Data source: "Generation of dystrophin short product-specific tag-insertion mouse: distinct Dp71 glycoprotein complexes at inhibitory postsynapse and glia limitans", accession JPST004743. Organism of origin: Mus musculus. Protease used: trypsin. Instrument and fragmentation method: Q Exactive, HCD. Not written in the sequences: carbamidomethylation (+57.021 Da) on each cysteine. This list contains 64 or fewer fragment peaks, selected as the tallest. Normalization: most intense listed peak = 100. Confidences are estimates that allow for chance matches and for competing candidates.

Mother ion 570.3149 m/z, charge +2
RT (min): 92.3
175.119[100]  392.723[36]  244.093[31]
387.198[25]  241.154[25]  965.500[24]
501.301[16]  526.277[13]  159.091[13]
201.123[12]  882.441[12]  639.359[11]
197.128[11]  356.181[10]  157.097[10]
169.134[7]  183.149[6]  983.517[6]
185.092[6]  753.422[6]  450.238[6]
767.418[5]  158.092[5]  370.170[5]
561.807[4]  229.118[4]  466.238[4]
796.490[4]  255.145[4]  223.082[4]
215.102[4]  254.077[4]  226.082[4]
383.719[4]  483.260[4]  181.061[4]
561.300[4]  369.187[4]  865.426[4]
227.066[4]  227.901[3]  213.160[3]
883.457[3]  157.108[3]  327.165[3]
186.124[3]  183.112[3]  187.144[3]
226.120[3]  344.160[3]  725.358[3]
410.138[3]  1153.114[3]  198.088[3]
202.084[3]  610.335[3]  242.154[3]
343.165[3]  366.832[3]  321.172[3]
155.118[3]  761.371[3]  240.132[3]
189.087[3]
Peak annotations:
y1: 175.119
y6²⁺: 392.723
int. DQ: 244.093
y3: 387.198
b2: 241.154
b8: 965.500
y4-NH3: 526.277
y7-NH3: 882.441
y5-NH3: 639.359
b3: 356.181
b6: 753.422
y7²⁺: 450.238
y6-NH3: 767.418
y1-NH3: 158.092
y3-NH3: 370.170
int. VD: 215.102
y6-H2O²⁺: 383.719
b8²⁺: 483.260
precursor-H2O²⁺: 561.300
y3-H2O: 369.187
a2: 213.160
y1-H2O: 157.108
Best candidate: [+27.9949]-IVDQIRPDR - 85%
Modified residues: formylation on the N-terminus
Share of listed intensity explained: 63%
Cleavages seen: 4 of 8
Residues whose order the peaks leave open: I1-V2, Q4-R6, P7-D8